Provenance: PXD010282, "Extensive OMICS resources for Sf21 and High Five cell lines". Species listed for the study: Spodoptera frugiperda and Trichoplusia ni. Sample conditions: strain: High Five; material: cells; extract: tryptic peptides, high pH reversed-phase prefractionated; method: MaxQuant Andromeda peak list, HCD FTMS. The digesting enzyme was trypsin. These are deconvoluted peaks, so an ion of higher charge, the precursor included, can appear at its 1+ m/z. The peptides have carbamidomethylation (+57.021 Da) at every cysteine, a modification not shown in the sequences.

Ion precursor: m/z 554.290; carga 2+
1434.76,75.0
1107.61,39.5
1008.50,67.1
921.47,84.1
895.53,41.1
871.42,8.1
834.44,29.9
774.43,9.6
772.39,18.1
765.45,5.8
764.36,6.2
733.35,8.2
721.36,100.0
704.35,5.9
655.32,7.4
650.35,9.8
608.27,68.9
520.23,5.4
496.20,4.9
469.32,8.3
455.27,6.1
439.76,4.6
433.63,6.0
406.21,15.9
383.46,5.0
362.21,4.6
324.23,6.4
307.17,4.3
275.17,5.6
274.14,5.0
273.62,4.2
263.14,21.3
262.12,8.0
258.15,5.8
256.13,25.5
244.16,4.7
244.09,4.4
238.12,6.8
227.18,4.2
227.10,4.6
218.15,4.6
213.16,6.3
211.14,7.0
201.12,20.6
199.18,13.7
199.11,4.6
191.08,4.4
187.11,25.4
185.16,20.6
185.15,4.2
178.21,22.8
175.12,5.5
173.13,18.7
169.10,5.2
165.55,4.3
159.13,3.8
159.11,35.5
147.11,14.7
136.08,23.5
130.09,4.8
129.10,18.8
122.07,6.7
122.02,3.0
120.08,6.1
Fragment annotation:
147.11 y1
275.17 y2
406.21 y3
608.27 y5
721.36 y6
834.44 y7
921.47 y8
1008.50 y9
187.11 b2
274.14 b3
129.10 y1-H2O
130.09 y1-NH3
258.15 y2-NH3
169.10 b2-H2O
256.13 b3-H2O
159.11 a2
173.13 SL-CO internal
199.18 LL-CO internal
201.12 SL internal
227.18 LL internal
First choice: VSSLLSDMQK (0.99)
Calculated mass: 1106.5642 Da
Matched intensity: 55%
Bond coverage: 8 of 9
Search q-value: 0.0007
Residues whose order the peaks leave open: S6-D7